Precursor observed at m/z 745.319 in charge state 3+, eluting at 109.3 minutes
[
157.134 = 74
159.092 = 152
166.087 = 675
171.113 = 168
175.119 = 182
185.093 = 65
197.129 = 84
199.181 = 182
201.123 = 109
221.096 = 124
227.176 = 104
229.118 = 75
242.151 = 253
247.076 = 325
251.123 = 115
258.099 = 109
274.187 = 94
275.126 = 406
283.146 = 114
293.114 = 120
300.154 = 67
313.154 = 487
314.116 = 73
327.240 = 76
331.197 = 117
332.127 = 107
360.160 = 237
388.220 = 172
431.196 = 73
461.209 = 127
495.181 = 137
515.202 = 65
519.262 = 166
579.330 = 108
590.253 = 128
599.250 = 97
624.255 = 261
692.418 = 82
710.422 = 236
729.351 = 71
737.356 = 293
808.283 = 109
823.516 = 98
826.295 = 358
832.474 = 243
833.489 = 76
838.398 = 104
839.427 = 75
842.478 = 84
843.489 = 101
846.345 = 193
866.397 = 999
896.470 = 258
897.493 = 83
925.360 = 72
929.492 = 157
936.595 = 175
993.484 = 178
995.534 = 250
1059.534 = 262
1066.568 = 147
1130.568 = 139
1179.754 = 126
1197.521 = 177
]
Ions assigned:
ion	m/z
imm. W	159.092
y1	166.087
b2	275.126
y2	313.154
int. PSM[+15.9949]-H2O	314.116
int. PSM[+15.9949]	332.127
b3	461.209
b9-H2O++	590.253
b5	737.356
a6	838.398
b13++	846.345
b6	866.397
b9	1197.521
ID: HHWYLEPSM[+15.9949]YESDVMFF (confidence 95%); or HHWYLEP[+15.9949]SMYESDVMFF (confidence 5%)
Formula: C105H136N22O29S2
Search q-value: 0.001
Measured neutral mass: 2232.935 Da
Specificity: one end was not made by the enzyme
Order taken from the database: Y4-L5, P7-M9, Y10-D13, V14-M15

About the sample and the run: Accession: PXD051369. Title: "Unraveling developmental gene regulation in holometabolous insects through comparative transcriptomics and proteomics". This sample is of Bombyx mori origin. Conditions of this sample: material: whole animal; time: egg, freshly laid (white); stage: egg. Proteins were digested with trypsin. Instrument: Orbitrap Exploris 480, HCD.